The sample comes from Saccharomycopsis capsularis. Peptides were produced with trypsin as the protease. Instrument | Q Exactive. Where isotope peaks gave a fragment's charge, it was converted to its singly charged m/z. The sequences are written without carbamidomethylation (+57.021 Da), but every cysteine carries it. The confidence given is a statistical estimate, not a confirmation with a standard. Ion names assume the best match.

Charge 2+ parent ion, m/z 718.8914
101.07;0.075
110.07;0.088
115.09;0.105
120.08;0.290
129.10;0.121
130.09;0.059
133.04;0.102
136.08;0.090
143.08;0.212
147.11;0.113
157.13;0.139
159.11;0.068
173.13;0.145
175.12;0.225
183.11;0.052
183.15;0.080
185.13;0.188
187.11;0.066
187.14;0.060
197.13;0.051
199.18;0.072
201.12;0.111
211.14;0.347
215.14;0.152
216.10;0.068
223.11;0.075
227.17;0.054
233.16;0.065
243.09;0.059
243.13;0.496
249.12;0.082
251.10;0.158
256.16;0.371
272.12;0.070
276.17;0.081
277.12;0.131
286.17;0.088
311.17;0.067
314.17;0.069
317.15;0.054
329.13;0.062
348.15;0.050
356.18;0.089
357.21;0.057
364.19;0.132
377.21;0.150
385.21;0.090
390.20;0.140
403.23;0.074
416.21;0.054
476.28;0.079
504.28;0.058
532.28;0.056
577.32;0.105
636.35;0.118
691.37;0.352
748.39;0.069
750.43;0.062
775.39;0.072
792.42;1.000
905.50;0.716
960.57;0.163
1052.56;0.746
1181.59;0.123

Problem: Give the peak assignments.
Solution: y1 +R 175.12, y2 +T 276.17, y3 +T 377.21, y4 +V 476.28, y5 +T 577.32, y6 +N 691.37, y7 +T 792.42, y8 +L 905.50, y9 +F 1052.56, y10 +E 1181.59, b2 +AA 143.08, b3 +L 256.16, b4 +E 385.21, b5 +F 532.28, y7-NH3 775.39, a2 115.09, a4 357.21, a5 504.28, int AL-CO 157.13, int TV-CO 173.13, int TV-H2O 183.11, int AL 185.13, int LT-CO 187.14, int LT-H2O 197.13, int TV 201.12, int LT 215.14, int TN 216.10, int LE 243.13, int EF-CO 249.12, int EF 277.12, int ALE 314.17, int TNT 317.15, int LEF 390.20, int TNTV 416.21, F immonium 120.08

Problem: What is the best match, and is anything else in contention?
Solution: AALEFLTNTVTTR, almost certain

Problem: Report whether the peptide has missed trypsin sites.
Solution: Missed sites: 0.